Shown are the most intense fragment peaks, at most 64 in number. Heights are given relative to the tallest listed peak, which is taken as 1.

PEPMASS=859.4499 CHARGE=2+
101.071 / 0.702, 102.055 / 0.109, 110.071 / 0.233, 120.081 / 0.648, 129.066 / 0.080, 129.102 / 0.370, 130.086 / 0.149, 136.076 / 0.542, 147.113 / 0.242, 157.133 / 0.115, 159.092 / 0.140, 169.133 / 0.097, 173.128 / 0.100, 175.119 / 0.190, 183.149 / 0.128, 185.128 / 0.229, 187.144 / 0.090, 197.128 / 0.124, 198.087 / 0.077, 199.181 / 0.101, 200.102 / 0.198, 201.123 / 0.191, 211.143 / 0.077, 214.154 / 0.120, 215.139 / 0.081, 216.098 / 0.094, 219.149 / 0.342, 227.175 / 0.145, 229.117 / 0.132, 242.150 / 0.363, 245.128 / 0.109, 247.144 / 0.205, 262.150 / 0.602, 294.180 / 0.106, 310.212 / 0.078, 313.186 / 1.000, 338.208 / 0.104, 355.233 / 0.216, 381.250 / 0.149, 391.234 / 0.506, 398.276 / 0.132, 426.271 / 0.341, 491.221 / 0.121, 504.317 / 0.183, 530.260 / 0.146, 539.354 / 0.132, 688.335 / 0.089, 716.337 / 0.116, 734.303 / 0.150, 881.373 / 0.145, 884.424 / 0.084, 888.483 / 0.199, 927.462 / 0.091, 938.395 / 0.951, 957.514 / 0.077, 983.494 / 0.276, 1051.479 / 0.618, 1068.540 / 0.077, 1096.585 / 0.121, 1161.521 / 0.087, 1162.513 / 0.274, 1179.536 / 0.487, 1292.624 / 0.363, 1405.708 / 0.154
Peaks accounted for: 313.186 -> b3 | 938.395 -> y8 | 101.071 -> Q immonium | 120.081 -> F immonium | 1051.479 -> y9 | 262.150 -> y2 | 1179.536 -> y10 | 242.150 -> internal QL | 1292.624 -> y11 | 426.271 -> b4 | 1162.513 -> y10-17 | 185.128 -> b2 | 355.233 -> internal QLL | 200.102 -> internal AQ | 175.119 -> y1 | 1405.708 -> y12 | 734.303 -> y6 | 227.175 -> internal LL | 881.373 -> y7 | 398.276 -> a4 | 539.354 -> b5 | 491.221 -> y4 | 214.154 -> internal QL-28 | 157.133 -> a2 | 102.055 -> E immonium | 199.181 -> internal LL-28 | 1161.521 -> y10-18
Leading candidate: LAQLLQLGFNENDSR (0.99)
Mods: none
Calculated monoisotopic mass: 1716.8795 Da
Precursor mass error: +3.3 ppm
Cleavages seen: 11 of 14
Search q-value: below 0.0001
Source protein: LD38858p (Dmel\CG15445, Q9VRF3)

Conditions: Sample: Drosophila melanogaster. The protease used was trypsin. Setup: Q Exactive, HCD.